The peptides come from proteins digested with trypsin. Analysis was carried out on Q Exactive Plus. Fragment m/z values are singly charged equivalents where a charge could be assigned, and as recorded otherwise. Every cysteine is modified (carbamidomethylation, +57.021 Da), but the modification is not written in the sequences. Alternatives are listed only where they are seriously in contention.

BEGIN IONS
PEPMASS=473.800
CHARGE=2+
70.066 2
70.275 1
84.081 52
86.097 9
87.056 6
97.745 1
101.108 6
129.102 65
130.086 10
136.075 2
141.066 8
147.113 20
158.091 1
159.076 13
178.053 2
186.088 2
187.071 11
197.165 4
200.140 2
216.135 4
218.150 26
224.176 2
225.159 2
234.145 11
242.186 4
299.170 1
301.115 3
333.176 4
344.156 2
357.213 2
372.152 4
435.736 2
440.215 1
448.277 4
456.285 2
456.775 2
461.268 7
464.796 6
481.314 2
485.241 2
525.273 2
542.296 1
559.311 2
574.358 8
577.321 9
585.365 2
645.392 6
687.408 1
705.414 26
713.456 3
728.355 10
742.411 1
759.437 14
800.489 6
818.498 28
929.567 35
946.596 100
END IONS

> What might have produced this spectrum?
KLKETLSK [high]

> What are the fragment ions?
946.596	precursor
129.102	y1-18
84.081	imm K-17
818.498	y7
705.414	y6
147.113	y1
234.145	y2
130.086	y1-17
86.097	imm L/I
577.321	y5
101.108	a1
800.489	b7
464.796	precursor-18^2+
242.186	b2
216.135	y2-18
448.277	y4
713.456	b6
225.159	b2-17
224.176	b2-18
481.314	b4-18
559.311	y5-18
687.408	y6-18